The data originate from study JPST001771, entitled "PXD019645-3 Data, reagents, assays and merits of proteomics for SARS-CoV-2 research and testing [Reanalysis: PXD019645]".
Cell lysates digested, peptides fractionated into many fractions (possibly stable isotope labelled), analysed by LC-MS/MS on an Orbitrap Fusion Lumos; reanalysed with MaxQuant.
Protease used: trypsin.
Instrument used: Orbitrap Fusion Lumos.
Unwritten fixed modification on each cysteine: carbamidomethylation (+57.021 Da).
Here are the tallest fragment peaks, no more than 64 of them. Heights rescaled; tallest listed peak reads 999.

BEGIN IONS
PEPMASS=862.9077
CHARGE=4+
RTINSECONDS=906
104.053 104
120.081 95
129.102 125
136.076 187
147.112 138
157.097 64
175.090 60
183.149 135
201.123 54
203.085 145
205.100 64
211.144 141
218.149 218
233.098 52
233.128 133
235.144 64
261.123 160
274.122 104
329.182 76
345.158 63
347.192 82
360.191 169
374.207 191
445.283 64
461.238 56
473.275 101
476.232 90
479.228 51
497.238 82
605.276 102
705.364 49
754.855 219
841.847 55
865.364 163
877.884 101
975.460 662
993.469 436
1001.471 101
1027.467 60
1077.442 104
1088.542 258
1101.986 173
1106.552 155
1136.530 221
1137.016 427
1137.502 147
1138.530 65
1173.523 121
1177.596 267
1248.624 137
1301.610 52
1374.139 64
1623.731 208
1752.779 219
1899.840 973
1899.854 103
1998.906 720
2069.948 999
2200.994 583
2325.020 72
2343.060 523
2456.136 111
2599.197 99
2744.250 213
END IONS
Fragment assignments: M immonium = 104.053; F immonium = 120.081; y1-18 = 129.102; Y immonium = 136.076; y1 = 147.112; internal AM-28 = 175.090; a2 = 183.149; y2-17 = 201.123; internal AM = 203.085; b2 = 211.144; y2 = 218.149; internal PY-28 = 233.128; internal PY = 261.123; internal AAM = 274.122; y3-18 = 329.182; internal AAMA = 345.158; y3 = 347.192; internal PYV = 360.191; b3 = 374.207; a4 = 445.283; internal PYVT = 461.238; b4 = 473.275; y4 = 476.232; y5 = 605.276; b6 = 705.364; y12(2+) = 754.855; y7 = 865.364; b10-18 = 975.460; b10 = 993.469; y9 = 1077.442; b11-18 = 1088.542; b11 = 1106.552; b12 = 1177.596; b13 = 1248.624; y13 = 1623.731; y14 = 1752.779; y15 = 1899.840; y16 = 1998.906; y17 = 2069.948; y18 = 2200.994; y20 = 2343.060; y21 = 2456.136; y25 = 2744.250
Best candidate: LPYVTMGSGSLAAMAVFEDKFRPDMEEEEAK (95%)
Modifications: none | Elemental formula: C151H234N36O50S3 | Calculated mass: 3447.6037 Da | Error: -0.6 ppm | Intensity explained: 81% | Bond coverage: 21 of 30 | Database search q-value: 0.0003 | Neutral mass: 3447.602 Da | Residues whose order the peaks leave open: L1-P2, T5-M6, G7-S10, K20-R22, P23-D24, M25-E26